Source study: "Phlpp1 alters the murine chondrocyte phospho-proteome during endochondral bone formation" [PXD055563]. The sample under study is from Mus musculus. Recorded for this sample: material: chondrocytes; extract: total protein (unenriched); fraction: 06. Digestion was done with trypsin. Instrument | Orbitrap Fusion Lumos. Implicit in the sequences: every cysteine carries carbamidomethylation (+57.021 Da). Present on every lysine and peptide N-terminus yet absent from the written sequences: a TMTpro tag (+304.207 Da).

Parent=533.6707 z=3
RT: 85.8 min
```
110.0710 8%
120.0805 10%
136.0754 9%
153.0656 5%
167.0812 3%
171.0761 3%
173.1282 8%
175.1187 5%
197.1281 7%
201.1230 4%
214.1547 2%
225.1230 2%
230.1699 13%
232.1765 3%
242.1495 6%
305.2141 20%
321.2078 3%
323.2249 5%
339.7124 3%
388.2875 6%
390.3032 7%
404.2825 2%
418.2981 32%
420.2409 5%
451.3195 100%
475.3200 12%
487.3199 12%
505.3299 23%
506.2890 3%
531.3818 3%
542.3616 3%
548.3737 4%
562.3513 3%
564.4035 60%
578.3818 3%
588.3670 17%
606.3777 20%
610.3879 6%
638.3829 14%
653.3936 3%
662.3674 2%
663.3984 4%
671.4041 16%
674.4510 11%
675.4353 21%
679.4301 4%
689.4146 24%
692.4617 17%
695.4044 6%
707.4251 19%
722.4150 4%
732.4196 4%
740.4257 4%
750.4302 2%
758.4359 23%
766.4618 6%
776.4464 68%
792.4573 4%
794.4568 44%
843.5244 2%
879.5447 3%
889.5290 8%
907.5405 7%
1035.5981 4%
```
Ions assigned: 173.1282 [internal-SL-CO] | 201.1230 [internal-SL] | 214.1547 [internal-LQ-CO] | 242.1495 [internal-LQ] | 305.2141 [whole tag] | 390.3032 [a1] | 418.2981 [b1] | 451.3195 [y1] | 487.3199 [b2-H2O] | 505.3299 [b2] | 564.4035 [y2] | 578.3818 [a3] | 588.3670 [b3-H2O] | 606.3777 [b3] | 674.4510 [y3-H2O] | 675.4353 [y3-NH3] | 679.4301 [a4] | 689.4146 [b4-H2O] | 692.4617 [y3] | 707.4251 [b4] | 766.4618 [a5] | 776.4464 [b5-H2O] | 794.4568 [b5] | 879.5447 [a6] | 889.5290 [b6-H2O] | 907.5405 [b6] | 1035.5981 [b7]
Putative IDs: {"LSTTSLQLK": 0.99}
Mods: only the fixed ones
Calculated monoisotopic mass: 1597.9900 Da
Matched intensity: 72%
Order not fixed by the main ion series: none